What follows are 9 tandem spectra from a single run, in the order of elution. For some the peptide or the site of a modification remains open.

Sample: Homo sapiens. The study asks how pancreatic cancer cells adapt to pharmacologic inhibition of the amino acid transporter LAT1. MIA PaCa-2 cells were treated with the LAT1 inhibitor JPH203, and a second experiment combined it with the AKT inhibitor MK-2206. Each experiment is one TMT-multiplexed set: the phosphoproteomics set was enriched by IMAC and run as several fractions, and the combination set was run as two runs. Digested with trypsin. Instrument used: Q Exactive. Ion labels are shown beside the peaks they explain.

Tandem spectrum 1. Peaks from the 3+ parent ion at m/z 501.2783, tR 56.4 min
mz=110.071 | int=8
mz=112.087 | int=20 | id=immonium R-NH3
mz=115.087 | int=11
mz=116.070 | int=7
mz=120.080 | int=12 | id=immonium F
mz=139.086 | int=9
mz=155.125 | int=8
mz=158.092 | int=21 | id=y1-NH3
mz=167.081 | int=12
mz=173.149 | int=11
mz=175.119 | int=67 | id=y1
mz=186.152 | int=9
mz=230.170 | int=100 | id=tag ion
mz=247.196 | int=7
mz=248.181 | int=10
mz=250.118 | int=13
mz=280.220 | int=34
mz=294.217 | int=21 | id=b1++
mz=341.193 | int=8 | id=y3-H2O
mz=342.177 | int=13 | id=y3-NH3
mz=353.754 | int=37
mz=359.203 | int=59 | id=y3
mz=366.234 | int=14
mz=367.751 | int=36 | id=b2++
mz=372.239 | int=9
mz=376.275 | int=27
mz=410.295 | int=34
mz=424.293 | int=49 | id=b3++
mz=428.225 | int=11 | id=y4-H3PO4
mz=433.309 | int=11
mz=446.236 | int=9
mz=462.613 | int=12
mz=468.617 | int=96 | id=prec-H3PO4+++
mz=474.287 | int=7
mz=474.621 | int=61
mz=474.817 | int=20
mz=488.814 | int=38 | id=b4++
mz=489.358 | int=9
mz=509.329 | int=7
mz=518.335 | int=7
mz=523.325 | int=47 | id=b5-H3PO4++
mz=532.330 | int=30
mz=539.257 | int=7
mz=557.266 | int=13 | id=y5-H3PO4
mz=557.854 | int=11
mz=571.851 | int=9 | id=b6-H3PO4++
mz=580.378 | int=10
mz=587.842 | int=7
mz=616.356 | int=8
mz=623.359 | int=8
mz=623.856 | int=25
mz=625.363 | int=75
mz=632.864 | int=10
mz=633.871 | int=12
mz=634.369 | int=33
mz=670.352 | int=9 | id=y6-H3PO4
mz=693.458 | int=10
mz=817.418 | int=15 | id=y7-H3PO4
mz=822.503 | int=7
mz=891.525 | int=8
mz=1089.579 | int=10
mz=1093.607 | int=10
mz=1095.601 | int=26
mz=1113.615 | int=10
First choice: [+229.1629]-K[+229.1629]FLES[+79.9663]PSR
Match confidence: 99%

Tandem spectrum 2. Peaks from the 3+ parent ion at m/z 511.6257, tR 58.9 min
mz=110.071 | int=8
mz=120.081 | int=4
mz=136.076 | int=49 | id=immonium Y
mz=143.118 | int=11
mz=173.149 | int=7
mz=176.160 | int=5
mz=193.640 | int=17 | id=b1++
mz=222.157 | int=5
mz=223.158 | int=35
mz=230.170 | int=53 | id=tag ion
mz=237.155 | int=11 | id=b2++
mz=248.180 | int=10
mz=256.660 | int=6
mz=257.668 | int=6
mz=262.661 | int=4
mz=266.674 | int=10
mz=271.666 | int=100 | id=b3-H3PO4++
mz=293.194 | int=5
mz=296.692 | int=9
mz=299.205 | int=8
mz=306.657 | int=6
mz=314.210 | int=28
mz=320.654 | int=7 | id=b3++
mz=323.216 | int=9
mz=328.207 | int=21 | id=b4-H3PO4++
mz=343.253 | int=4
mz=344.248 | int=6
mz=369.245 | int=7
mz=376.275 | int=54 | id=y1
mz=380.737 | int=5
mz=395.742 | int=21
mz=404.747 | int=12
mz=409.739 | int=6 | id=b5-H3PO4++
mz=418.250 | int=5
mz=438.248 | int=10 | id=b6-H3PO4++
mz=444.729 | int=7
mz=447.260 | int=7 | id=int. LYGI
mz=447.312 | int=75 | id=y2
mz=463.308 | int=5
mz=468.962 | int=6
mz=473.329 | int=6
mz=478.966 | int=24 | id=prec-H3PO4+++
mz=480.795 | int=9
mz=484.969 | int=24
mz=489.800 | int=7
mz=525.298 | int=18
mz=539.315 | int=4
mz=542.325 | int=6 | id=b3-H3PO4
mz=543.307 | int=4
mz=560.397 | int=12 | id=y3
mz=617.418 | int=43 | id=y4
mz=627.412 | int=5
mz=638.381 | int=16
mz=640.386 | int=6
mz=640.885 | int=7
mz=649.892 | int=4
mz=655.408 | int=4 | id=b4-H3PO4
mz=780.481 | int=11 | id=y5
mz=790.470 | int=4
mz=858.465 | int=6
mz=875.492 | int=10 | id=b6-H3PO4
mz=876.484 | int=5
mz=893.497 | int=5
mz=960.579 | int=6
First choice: [+229.1629]-RSS[+79.9663]LYGIAK[+229.1629]
Match confidence: 95%
Not ruled out: [+229.1629]-RS[+79.9663]SLYGIAK[+229.1629], 5%

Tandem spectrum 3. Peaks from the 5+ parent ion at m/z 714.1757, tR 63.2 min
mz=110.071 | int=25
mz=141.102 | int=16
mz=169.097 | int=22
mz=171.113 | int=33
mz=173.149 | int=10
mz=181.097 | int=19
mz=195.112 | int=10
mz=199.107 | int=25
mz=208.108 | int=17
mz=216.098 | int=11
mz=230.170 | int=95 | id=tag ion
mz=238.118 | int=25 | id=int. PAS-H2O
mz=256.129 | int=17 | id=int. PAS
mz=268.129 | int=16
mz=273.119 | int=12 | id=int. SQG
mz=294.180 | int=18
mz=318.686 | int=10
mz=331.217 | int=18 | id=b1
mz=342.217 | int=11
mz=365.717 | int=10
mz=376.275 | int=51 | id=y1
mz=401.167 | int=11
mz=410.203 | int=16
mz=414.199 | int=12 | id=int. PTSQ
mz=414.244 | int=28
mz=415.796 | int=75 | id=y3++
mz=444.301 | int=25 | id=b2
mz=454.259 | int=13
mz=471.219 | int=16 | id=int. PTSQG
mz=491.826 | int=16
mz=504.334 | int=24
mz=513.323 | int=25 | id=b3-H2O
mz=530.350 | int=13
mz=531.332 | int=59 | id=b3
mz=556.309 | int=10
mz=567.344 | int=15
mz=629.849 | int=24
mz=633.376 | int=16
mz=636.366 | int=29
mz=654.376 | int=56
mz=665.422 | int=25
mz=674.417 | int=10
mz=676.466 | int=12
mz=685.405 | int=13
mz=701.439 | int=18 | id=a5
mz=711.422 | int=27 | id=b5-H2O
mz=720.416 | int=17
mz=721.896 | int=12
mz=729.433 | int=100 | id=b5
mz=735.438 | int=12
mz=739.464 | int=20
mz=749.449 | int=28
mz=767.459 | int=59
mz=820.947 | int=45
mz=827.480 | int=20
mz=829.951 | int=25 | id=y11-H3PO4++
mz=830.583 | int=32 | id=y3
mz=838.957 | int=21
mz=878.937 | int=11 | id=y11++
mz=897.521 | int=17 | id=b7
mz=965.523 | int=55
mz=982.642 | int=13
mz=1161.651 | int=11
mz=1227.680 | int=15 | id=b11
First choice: [+229.1629]-TLSPTPASATAPTSQGIPTS[+79.9663]DEESTPK[+229.1629]K[+229.1629]
Match confidence: 30%
Not ruled out: [+229.1629]-TLSPTPASATAPTSQGIPT[+79.9663]SDEESTPK[+229.1629]K[+229.1629], 25%; [+229.1629]-TLSPTPASATAPTSQGIPTSDEEST[+79.9663]PK[+229.1629]K[+229.1629], 10%; [+229.1629]-TLSPTPASATAPTS[+79.9663]QGIPTSDEESTPK[+229.1629]K[+229.1629], 5%

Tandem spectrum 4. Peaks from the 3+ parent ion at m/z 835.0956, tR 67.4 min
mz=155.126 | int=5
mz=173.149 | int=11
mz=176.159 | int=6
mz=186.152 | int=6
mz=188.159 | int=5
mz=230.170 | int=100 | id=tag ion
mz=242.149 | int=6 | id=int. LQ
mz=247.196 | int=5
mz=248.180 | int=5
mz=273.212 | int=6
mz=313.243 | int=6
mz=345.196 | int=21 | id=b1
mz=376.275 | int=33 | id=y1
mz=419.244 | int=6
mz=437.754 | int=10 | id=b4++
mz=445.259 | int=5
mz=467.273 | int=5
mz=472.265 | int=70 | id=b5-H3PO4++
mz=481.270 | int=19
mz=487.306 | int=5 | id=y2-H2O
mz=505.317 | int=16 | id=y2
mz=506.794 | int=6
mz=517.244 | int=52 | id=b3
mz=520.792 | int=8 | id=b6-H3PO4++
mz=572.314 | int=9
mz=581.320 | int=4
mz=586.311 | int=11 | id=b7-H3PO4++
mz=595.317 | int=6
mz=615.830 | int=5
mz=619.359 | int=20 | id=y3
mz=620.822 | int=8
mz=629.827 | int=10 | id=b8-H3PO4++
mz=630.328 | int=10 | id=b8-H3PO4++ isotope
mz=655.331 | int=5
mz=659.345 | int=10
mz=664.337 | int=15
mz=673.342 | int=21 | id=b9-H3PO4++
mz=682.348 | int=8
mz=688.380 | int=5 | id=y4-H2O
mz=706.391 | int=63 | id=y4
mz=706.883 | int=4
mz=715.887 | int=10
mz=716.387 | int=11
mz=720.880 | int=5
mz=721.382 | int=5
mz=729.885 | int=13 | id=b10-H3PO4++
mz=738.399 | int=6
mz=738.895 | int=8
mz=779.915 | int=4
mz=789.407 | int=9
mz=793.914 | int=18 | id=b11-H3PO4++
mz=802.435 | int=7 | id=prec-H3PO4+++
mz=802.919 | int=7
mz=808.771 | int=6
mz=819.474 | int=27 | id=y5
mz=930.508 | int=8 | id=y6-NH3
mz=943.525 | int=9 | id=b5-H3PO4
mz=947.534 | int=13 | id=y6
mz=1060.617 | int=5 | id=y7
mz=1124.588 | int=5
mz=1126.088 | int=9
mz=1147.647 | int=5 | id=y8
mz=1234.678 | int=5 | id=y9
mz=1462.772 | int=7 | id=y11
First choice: [+229.1629]-DGDK[+229.1629]S[+79.9663]PMSSLQISNEK[+229.1629]
Match confidence: 99%

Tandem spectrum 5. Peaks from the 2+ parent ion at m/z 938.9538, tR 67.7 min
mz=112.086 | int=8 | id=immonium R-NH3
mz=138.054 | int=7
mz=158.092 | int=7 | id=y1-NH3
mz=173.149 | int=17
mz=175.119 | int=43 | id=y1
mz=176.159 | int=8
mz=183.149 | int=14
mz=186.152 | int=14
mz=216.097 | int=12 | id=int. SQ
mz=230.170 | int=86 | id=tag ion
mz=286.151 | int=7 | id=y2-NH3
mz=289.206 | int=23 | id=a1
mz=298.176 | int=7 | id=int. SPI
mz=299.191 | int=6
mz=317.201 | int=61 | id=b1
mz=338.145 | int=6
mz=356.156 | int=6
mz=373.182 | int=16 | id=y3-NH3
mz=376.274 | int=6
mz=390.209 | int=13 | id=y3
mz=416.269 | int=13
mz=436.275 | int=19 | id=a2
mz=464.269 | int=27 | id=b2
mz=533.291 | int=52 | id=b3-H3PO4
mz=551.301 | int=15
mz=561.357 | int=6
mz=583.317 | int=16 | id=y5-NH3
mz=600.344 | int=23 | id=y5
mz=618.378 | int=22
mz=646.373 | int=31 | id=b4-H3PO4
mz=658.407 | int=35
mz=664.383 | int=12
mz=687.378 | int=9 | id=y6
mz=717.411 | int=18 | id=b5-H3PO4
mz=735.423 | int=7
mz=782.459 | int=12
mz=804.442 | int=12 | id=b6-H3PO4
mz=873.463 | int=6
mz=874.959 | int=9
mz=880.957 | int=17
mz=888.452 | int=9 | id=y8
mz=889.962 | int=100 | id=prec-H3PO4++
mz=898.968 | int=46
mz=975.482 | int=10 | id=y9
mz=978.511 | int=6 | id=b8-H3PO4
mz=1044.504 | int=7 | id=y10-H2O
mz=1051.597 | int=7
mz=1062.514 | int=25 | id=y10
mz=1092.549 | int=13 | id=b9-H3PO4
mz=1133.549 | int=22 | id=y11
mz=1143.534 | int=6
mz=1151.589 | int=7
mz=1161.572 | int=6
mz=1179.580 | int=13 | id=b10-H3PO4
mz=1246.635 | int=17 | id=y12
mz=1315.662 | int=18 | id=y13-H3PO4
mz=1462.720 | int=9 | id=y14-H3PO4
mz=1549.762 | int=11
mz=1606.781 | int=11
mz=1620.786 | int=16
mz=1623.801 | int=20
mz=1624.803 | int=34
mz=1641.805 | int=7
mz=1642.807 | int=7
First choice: [+229.1629]-SFS[+79.9663]LASSSNSPISQR
Match confidence: 95%
Not ruled out: [+229.1629]-SFSLAS[+79.9663]SSNSPISQR, 5%

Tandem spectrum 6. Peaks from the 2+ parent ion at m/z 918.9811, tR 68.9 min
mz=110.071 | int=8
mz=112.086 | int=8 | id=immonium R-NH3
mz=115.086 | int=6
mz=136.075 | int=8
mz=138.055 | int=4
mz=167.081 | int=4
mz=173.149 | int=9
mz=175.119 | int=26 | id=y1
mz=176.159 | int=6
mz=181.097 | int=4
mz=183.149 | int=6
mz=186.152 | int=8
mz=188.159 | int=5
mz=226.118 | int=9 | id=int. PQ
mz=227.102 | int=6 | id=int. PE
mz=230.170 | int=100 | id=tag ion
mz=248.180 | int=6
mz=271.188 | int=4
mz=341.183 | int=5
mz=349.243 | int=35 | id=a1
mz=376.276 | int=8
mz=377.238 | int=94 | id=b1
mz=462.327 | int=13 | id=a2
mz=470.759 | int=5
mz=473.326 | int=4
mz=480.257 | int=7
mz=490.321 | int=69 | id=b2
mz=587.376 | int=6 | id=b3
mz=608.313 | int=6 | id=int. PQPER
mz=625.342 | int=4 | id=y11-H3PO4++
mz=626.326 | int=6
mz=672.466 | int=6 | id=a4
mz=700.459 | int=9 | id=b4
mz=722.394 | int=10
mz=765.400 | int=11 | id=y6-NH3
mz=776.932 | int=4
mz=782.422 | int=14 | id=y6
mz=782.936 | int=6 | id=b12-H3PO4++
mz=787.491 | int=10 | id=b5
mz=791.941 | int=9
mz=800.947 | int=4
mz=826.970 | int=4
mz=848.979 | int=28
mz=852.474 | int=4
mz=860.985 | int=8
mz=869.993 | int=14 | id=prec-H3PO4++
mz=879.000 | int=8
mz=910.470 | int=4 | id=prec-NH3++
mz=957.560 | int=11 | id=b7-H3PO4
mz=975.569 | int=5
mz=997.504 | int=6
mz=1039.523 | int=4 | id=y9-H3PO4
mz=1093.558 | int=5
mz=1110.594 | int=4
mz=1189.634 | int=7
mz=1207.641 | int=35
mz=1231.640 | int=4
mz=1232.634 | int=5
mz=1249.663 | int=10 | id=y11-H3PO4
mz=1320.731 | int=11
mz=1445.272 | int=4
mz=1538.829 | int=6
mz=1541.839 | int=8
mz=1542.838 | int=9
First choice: [+229.1629]-FLPISST[+79.9663]PQPERR
Match confidence: 80%
Not ruled out: [+229.1629]-FLPISS[+79.9663]TPQPERR, 15%

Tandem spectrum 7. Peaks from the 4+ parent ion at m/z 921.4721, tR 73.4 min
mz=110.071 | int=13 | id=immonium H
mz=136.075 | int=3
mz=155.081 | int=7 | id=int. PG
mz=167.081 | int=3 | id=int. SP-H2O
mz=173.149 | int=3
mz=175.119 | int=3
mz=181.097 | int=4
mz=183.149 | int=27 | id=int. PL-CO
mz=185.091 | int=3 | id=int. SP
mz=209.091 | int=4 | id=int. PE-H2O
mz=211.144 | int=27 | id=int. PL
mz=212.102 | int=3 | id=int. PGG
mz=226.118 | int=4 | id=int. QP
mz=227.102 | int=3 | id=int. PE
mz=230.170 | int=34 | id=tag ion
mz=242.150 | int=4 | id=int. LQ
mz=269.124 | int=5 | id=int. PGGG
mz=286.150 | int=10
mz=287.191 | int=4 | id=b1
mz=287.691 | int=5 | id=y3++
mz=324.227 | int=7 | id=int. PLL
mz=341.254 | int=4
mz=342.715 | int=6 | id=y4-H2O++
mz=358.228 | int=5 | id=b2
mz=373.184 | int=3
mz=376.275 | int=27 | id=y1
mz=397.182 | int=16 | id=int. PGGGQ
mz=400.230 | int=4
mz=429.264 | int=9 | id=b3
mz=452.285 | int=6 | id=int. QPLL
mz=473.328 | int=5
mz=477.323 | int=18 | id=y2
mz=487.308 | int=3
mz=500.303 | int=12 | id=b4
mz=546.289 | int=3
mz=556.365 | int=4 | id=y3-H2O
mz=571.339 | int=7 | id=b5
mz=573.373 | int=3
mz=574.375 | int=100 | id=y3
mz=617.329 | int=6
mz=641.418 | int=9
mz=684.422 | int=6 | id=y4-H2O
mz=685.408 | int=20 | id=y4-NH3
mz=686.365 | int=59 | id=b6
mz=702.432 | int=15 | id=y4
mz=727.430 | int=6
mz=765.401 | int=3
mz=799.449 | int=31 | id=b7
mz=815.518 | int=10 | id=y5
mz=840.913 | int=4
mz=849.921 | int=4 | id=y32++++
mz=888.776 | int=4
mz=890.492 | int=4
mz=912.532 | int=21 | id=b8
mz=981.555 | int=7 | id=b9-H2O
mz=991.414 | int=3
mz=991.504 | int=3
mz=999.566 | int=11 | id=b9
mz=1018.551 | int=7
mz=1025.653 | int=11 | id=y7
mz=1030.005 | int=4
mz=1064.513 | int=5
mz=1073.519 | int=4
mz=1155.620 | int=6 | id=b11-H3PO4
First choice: [+229.1629]-GAAAADLLSSS[+79.9663]PESQHGGTQSPGGGQPLLQPTK[+229.1629]
Match confidence: 50%
Not ruled out: [+229.1629]-GAAAADLLSSSPESQHGGTQS[+79.9663]PGGGQPLLQPTK[+229.1629], 25%; [+229.1629]-GAAAADLLSS[+79.9663]SPESQHGGTQSPGGGQPLLQPTK[+229.1629], 5%; [+229.1629]-GAAAADLLSSSPES[+79.9663]QHGGTQSPGGGQPLLQPTK[+229.1629], 5%

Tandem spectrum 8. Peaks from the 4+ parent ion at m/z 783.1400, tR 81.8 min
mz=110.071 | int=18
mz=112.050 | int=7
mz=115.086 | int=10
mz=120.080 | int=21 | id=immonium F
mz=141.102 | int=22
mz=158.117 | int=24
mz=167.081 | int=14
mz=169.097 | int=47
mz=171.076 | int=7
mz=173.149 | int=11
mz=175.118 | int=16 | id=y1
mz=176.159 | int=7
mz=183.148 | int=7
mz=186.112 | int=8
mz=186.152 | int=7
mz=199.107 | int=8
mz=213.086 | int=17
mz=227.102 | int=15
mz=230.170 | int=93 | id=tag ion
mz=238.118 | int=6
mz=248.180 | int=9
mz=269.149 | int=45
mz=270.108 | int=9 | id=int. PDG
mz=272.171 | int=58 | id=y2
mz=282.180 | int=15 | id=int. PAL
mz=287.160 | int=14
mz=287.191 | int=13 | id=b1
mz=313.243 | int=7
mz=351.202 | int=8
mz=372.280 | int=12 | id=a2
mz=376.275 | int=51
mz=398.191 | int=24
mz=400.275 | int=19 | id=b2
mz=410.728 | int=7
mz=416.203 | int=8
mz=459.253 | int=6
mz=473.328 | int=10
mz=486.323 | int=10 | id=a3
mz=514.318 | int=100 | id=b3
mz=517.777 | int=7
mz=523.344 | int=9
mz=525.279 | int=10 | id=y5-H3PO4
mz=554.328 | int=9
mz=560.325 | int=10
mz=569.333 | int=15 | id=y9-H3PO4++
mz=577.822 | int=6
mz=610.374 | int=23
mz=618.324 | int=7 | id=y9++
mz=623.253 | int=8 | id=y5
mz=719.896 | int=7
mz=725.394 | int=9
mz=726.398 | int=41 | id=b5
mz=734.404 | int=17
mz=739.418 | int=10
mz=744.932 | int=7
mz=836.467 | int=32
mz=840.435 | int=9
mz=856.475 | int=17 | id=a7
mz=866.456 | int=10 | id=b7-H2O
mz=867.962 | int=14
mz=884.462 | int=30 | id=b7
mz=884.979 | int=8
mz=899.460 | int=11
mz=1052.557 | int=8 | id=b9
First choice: [+229.1629]-GLNPDGTPALSTLGGFS[+79.9663]PASK[+229.1629]PSS[+79.9663]PR
Match confidence: 45%
Not ruled out: [+229.1629]-GLNPDGTPALS[+79.9663]TLGGFSPASK[+229.1629]PSS[+79.9663]PR, 20%; [+229.1629]-GLNPDGTPALSTLGGFS[+79.9663]PASK[+229.1629]PS[+79.9663]SPR, 5%; [+229.1629]-GLNPDGTPALST[+79.9663]LGGFSPASK[+229.1629]PSS[+79.9663]PR, 5%

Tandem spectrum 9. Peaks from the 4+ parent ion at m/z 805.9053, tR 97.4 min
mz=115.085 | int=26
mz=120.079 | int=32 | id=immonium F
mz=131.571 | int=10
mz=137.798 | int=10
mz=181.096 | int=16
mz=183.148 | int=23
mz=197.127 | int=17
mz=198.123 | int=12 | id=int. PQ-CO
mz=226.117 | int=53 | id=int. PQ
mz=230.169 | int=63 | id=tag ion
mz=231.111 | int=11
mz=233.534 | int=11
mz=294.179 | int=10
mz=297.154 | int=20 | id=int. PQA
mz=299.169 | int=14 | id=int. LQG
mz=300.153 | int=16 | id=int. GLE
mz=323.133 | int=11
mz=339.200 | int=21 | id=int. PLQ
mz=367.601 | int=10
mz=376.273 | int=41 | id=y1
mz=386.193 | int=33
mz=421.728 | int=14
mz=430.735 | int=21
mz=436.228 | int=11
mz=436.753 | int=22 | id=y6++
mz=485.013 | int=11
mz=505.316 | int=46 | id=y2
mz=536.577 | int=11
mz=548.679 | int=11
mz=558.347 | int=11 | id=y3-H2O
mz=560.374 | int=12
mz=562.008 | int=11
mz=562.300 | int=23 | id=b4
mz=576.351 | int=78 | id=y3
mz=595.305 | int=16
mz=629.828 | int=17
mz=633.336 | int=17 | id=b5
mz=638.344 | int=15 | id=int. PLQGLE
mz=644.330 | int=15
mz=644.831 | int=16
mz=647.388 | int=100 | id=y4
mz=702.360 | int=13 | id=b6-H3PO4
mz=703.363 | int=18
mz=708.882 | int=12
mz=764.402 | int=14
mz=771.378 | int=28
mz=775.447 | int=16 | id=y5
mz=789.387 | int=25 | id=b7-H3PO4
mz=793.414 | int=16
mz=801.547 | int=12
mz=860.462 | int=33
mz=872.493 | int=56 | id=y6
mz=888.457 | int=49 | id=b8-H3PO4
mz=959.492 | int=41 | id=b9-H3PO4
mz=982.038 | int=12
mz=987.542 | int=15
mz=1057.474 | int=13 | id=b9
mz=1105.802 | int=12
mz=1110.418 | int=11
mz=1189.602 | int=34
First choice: [+229.1629]-SSGTAS[+79.9663]SVAFT[+79.9663]PLQGLEIVNPQAAEK[+229.1629]
Match confidence: 60%
Not ruled out: [+229.1629]-SSGTASS[+79.9663]VAFT[+79.9663]PLQGLEIVNPQAAEK[+229.1629], 25%